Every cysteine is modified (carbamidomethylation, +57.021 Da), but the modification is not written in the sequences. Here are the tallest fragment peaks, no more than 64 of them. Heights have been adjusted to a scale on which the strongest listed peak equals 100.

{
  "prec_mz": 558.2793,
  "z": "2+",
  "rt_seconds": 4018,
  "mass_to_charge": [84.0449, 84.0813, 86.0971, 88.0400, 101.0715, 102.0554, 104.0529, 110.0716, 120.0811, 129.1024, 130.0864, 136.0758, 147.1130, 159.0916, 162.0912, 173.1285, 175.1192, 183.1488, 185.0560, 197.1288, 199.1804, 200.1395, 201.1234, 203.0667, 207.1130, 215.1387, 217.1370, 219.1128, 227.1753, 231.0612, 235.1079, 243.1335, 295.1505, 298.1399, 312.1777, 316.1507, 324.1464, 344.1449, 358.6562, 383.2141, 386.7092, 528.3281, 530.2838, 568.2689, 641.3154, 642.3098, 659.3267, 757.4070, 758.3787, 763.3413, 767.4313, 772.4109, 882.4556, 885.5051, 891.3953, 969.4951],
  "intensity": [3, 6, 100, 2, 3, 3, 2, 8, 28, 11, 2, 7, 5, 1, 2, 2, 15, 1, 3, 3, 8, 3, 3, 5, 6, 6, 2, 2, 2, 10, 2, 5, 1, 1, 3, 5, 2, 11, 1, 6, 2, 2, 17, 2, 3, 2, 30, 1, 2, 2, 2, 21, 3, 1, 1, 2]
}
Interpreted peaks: 175.12: y1 +R, 312.18: y2 +H, 383.21: y3 +A, 530.28: y4 +F, 659.33: y5 +E, 772.41: y6 +I, 386.71: y6²⁺, 231.06: b2 +DD, 344.14: b3 +I, 295.15: y2-NH3, 641.32: y5-H2O, 88.04: a1, 203.07: a2, 316.15: a3, 199.18: II-CO internal, 215.14: IE-CO internal, 219.11: FA internal, 227.18: II internal, 243.13: IE internal, 84.04: immonium E-H2O, 86.10: immonium L/I, 102.06: immonium E, 110.07: immonium H, 120.08: immonium F
Peptide matches:
1) DDIIEFAHR | 0.99
Modifications: none; Chemical formula: C49H74N14O16; Calculated monoisotopic mass: 1114.5407 Da; Precursor error: +3.0 ppm; Matched intensity: 77%

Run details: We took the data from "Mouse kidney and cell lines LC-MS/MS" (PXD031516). Source species: Mus musculus. Sample details: genotype: wild type. Digestion: trypsin. The fragmentation method was HCD.